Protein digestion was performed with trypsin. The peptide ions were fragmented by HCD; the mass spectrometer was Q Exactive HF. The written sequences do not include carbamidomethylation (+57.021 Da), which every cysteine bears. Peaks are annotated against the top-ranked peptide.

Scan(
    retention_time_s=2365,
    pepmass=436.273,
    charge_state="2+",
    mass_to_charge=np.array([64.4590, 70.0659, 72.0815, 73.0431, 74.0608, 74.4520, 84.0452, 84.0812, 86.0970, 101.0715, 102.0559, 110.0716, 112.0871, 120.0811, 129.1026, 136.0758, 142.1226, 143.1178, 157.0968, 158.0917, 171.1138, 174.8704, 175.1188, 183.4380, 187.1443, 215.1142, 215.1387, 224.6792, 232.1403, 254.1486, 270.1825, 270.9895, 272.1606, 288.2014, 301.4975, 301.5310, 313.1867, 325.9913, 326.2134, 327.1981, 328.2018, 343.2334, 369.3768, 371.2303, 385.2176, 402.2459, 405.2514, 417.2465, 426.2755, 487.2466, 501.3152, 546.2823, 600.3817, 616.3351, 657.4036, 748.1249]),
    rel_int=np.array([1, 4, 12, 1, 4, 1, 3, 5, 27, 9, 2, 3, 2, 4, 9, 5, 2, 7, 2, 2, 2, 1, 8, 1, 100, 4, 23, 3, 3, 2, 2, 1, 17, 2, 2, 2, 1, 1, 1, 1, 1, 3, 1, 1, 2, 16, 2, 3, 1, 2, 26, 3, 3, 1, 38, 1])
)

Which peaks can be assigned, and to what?
175.1188 y1
232.1403 y2
402.2459 y4
501.3152 y5
600.3817 y6
657.4036 y7
215.1387 b2
272.1606 b3
371.2303 b4
158.0917 y1-NH3
215.1142 y2-NH3
328.2018 y3-NH3
385.2176 y4-NH3
254.1486 b3-H2O
74.0608 a1
187.1443 a2
343.2334 a4
129.1026 int GV-CO
143.1178 int LG-CO
157.0968 int GV
171.1138 int LG
270.1825 int LGV
313.1867 int GVVG
72.0815 immonium V
86.0970 immonium L/I
112.0871 immonium R-NH3

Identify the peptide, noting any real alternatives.
TLGVVGLGR
Estimated probability: 0.99